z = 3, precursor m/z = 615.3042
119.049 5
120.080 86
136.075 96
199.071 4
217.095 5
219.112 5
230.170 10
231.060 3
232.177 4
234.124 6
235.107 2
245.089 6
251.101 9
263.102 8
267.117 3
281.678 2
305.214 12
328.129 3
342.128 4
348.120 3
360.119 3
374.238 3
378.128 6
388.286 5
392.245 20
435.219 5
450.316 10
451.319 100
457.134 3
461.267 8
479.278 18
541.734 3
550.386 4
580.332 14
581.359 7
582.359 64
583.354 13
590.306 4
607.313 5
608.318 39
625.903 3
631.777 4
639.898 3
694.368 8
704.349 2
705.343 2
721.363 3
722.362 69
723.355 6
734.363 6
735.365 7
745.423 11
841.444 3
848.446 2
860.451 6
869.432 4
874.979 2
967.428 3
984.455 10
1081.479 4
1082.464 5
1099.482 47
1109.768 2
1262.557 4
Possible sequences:
- [TMTpro]-SSENFDDYMK[TMTpro] (99%)
Mods: a TMTpro tag on the N-terminus and a TMTpro tag on K10 | Calculated mass: 1842.8955 Da | Intensity explained: 80% | Backbone bonds with an ion: 9 of 9 | Measured neutral mass: 1842.891 Da | Specificity: one end was not made by the enzyme
Peak annotations:
- y1, 451.319
- immonium Y, 136.075
- immonium F, 120.080
- b4, 722.362
- y2, 582.359
- b7, 1099.482
- b3, 608.318
- b1, 392.245
- b2, 479.278
- a3, 580.332
- tag ion, 305.214
- y3, 745.423
- b6, 984.455
- b2-H2O, 461.267
- a4, 694.368
- FD internal, 263.102
- y4, 860.451
- FDD internal, 378.128
- b7-NH3, 1082.464
- b5, 869.432
- b7-H2O, 1081.479
- b3-H2O, 590.306
- b8, 1262.557
- DD internal, 231.060
- b6-NH3, 967.428
- b4-H2O, 704.349
- b4-NH3, 705.343
- FD-CO internal, 235.107

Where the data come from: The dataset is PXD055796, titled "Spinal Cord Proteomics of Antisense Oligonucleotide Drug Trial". The sample analysed here came from Homo sapiens. Experimental condition: run type: fraction series; material: spinal cord tissue; extract: high-pH reversed-phase peptide fraction; fraction: 55. Protease: trypsin. Mass spectrometer: Orbitrap Astral. Fragmentation method: HCD.